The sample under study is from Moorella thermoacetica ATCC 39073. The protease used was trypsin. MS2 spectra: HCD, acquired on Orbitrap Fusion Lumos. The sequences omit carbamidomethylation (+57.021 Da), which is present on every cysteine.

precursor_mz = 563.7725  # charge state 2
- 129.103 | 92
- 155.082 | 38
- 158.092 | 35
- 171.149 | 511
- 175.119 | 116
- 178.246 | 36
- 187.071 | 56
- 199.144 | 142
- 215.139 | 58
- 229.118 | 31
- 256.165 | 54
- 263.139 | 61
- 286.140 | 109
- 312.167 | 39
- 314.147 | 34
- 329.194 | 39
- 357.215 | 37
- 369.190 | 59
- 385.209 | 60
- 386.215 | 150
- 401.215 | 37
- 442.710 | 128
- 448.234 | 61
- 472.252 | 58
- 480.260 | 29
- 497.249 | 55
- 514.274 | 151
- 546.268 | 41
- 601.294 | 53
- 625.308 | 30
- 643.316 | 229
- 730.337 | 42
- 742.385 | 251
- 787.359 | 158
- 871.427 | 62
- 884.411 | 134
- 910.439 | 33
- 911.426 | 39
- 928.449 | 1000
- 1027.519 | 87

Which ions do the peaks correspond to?
m/z 175.119: y1
m/z 401.215: y3
m/z 472.252: y4
m/z 601.294: y5
m/z 730.337: y6
m/z 787.359: y7
m/z 884.411: y8
m/z 442.710: y8++
m/z 158.092: y1-NH3
m/z 215.139: a2

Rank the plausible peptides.
LEPGEEAPER
Certainty: confident, 99%